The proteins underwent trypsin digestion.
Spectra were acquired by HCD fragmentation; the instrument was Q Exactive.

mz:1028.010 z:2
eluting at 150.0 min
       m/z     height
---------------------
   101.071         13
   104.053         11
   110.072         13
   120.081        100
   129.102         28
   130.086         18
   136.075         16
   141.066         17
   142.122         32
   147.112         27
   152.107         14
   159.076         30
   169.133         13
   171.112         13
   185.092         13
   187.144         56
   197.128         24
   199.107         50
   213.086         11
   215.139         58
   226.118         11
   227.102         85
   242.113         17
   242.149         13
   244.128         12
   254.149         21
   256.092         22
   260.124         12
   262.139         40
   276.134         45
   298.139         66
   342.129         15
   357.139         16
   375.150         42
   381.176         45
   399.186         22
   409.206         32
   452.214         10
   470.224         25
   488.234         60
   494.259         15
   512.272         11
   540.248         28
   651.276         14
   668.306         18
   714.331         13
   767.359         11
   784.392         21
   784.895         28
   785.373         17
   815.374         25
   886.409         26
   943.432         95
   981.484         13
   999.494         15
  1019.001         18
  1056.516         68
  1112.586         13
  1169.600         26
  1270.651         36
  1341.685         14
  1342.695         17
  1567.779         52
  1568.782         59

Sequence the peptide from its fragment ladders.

Precursor neutral mass is 2054.005 Da (m/z 1028.010, charge state 2+).

Take water plus a proton (19.018) as the start and read the y series from the C-terminus:
y1 147.112: +128.094 = K
y2 262.139: +115.027 = D
y3 409.206: +147.067 = F
y4 540.248: +131.042 = M
y5 668.306: +128.058 = Q
y6 815.374: +147.068 = F
y ion 943.432: +128.058 = a gap consistent with Q, or A + G
y ion 1056.516: +113.084 = L/I
y ion 1270.651: +214.135 = a gap consistent with L/I + T
y ion 1341.685: +71.034 = A
y ion 1567.779: +226.094 = a gap consistent with E + P
From the last y ion to the whole peptide (MH+): 487.23 = a stretch of undetermined residues

b series, read from the N-terminus, beginning at a proton (1.007):
b2 215.139: +214.132 = a gap consistent with L/I + T
b ion 488.234: +273.095 = a gap consistent with C(+57.02) + L/I, or S + W
b ion 714.331: +226.097 = a gap consistent with E + P
b ion 785.373: +71.042 = A
b ion 886.409: +101.036 = T
b ion 999.494: +113.085 = L/I
b ion 1112.586: +113.092 = L/I
b ion 1169.600: +57.014 = G

Across the two ladders, b 1169.600 to the complement of y 815.374: 71.05 = A

So far the sequence reads <gap 214.132><gap 273.095><gap 226.097>ATLLGAFQMFDK, with masses in place of the unread parts. Mass does not tell L from I, so L stands for either.

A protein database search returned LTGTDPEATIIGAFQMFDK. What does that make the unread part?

Gap 214.132 -> LT (214.132)
Gap 273.095 -> GTD (273.096)
Gap 226.097 -> PE (226.095)
Calculated mass 2054.003 Da; observed 2054.005 Da.

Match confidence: very high, 99%
Peak assignments: 101.071 -> imm(Q) | 104.053 -> imm(M) | 120.081 -> imm(F) | 129.102 -> y1-H2O | 130.086 -> y1-NH3 | 141.066 -> internal TG-H2O | 147.112 -> y1 | 159.076 -> internal TG | 171.112 -> internal IG | 185.092 -> internal DP-CO | 187.144 -> a2 | 197.128 -> b2-H2O | 199.107 -> internal PE-CO | 213.086 -> internal DP | 215.139 -> b2 | 227.102 -> internal PE | 242.113 -> internal TGT-H2O | 242.149 -> internal IGA | 244.128 -> y2-H2O | 254.149 -> b3-H2O | 260.124 -> internal TGT | 262.139 -> y2 | 276.134 -> internal FQ | 298.139 -> internal PEA | 342.129 -> internal DPE | 375.150 -> internal TGTD | 399.186 -> internal PEAT | 409.206 -> y3 | 470.224 -> b5-H2O | 488.234 -> b5 | 512.272 -> internal PEATI | 540.248 -> y4 | 651.276 -> y5-NH3 | 668.306 -> y5 | 714.331 -> b7 | 767.359 -> b8-H2O | 784.392 -> y14(2+) | 784.895 -> y14(2+) 13C | 785.373 -> b8 | 815.374 -> y6 | 886.409 -> b9 | 943.432 -> y8 | 981.484 -> b10-H2O | 999.494 -> b10 | 1019.001 -> prec-H2O(2+) | 1056.516 -> y9 | 1112.586 -> b11 | 1169.600 -> b12 | 1270.651 -> y11 | 1341.685 -> y12 | 1342.695 -> y12 13C | 1567.779 -> y14 | 1568.782 -> y14 13C